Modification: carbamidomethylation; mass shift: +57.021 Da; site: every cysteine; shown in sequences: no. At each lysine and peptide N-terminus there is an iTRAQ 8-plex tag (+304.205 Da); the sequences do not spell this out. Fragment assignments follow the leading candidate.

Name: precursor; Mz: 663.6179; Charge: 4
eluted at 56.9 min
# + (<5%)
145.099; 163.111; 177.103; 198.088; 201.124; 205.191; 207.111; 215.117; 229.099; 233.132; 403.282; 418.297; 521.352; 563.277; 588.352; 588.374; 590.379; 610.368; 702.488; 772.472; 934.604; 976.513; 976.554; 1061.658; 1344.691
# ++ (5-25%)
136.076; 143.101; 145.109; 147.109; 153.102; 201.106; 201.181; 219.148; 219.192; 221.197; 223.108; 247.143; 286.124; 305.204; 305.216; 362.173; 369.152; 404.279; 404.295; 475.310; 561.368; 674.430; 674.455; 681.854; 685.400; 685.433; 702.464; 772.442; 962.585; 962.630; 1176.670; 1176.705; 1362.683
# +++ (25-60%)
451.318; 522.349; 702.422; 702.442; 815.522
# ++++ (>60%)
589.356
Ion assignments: [(451.318, "y1 +K"), (522.349, "y2 +A"), (685.400, "y3 +Y"), (772.442, "y4 +S"), (976.554, "y6 +GF"), (1362.683, "y10"), (681.854, "y10 2+"), (404.279, "b1 +V"), (475.310, "b2 +A"), (589.356, "b3 +N"), (702.442, "b4 +I"), (815.522, "b5 +I"), (962.585, "b6 +F"), (1061.658, "b7 +V"), (1176.705, "b8 +D"), (1344.691, "y10-H2O"), (561.368, "a3"), (201.106, "internal PM-CO"), (219.148, "internal FV-CO"), (229.099, "internal PM"), (247.143, "internal FV"), (136.076, "Y immonium")]
Putative peptide: VANIIFVDLPMGTGFSYAK (confidence 99%)
Modifications: only the fixed ones
Monoisotopic mass: 2650.4654 Da
Precursor mass error: -8.6 ppm
Bond coverage: 14 of 18
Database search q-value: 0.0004
Observed mass: 2650.442 Da
Order not shown by the fragments: P10-T13, G14-F15

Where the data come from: The sample analysed here came from Arachis hypogaea. Sample conditions: run type: fraction series; material: shell; extract: high-pH reversed-phase peptide fraction; itraq channels: mixed treatment conditions. The protease here was trypsin. The experiment used TripleTOF 5600 as its mass spectrometer.